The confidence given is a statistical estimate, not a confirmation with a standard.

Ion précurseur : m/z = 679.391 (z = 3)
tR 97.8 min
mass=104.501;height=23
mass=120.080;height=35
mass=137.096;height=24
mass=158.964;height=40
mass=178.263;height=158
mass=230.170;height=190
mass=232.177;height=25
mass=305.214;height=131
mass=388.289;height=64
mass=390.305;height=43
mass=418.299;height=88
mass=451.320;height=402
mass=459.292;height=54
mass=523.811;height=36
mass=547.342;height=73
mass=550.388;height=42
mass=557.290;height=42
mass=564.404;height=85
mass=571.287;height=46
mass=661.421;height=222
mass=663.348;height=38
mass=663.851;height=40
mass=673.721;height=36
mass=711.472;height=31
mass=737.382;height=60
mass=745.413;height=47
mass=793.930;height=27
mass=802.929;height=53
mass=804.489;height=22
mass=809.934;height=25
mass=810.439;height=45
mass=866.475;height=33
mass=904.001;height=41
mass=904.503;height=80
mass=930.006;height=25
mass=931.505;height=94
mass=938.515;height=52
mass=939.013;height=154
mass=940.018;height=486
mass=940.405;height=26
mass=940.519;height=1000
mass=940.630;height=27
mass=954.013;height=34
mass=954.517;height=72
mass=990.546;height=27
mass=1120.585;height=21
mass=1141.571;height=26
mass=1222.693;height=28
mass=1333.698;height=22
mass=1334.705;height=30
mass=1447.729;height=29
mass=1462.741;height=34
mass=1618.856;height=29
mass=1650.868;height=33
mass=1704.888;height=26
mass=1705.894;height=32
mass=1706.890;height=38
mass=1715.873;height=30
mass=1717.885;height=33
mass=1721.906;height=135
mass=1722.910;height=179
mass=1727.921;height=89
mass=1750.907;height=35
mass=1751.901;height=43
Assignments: y(1) +K[+304.2071] at 451.32, y(2) +L at 564.40, y(3) +F at 711.47, y(6)^2+ +E[+21.9819]IA at 523.81, y(10)^2+ at 745.41, y(11) +E at 1618.86, y(11)^2+ at 809.93, b(1) +[+304.2071]-I at 418.30, b(2) +E at 547.34, b(6) at 990.55, b(7) +E[+21.9819] at 1141.57, a(1) at 390.31, F immonium at 120.08, tag ion at 305.21, y(11)^2+ isotope at 810.44
Peptide call: [+304.2071]-IESLNEEIAFLK[+304.2071], carrying a sodium ion in place of a proton (+21.982 Da) at an undetermined site, probable
Species: Mus musculus
Observed mass: 2035.151 Da

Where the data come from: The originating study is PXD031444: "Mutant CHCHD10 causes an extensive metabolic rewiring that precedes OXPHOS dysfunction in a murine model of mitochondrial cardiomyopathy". The sample derives from Mus musculus. Heart tissue was minced, homogenized and lysed in 9 M urea, 50 mM Tris pH 8 with phosphatase and protease inhibitors. LC-MS/MS was run on an Orbitrap Fusion Lumos. Experimental condition: material: heart. Enzyme: trypsin. Spectra from Orbitrap Fusion Lumos, fragmentation method HCD.